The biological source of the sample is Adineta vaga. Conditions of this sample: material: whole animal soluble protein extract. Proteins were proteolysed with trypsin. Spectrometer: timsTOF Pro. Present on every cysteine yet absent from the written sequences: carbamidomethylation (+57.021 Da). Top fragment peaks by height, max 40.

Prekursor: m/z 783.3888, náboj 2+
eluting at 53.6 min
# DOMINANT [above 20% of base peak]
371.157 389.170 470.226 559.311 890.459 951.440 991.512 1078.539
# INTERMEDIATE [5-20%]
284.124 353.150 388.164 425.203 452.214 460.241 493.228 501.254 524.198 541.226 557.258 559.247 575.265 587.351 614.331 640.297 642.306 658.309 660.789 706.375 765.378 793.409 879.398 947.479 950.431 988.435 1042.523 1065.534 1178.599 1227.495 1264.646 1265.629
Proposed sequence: DSVSVSTPSFPESVK
Reliability: very strong, 99%
PTMs: none
Formula: C68H108N16O26
Theoretical neutral mass: 1564.7621 Da
Backbone bonds with an ion: 8 of 14
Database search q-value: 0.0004
Peak assignments: 284.124 -> b3-H2O, 371.157 -> b4-H2O, 389.170 -> b4, 470.226 -> b5-H2O, 557.258 -> b6-H2O, 559.311 -> y5, 575.265 -> b6, 658.309 -> b7-H2O, 706.375 -> y6, 793.409 -> y7, 890.459 -> y8, 991.512 -> y9, 1078.539 -> y10, 1264.646 -> y12